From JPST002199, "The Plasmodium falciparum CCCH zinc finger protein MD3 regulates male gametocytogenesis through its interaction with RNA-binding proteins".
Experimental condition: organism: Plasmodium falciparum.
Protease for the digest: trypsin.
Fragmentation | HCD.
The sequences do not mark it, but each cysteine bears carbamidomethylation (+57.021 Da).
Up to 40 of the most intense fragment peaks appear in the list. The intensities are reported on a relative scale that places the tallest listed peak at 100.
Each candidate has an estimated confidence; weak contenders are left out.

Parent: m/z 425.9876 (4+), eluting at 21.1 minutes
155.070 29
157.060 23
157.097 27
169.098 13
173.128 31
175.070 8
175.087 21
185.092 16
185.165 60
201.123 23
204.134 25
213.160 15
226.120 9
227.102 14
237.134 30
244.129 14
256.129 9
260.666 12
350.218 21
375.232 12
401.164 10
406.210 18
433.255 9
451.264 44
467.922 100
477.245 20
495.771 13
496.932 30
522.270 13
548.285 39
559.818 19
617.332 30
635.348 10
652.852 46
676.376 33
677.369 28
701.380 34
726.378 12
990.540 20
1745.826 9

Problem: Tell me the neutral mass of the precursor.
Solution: That works out to 1699.921 Da: (m/z − 1.00728) × 4.

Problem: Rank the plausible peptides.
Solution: VLSPADKTNVKAAW[Oxidation]GK (high)

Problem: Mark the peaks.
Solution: [(204.134, "y2"), (406.210, "y3"), (477.245, "y4"), (548.285, "y5"), (676.376, "y6"), (990.540, "y9"), (495.771, "y9++"), (559.818, "y10++"), (617.332, "y11++"), (652.852, "y12++"), (701.380, "y13++"), (467.922, "y13+++"), (496.932, "y14+++"), (213.160, "b2"), (185.165, "a2"), (157.097, "internal SP-CO"), (169.098, "internal PA"), (173.128, "internal LS-CO"), (185.092, "internal SP"), (201.123, "internal LS"), (244.129, "internal DK"), (256.129, "internal SPA")]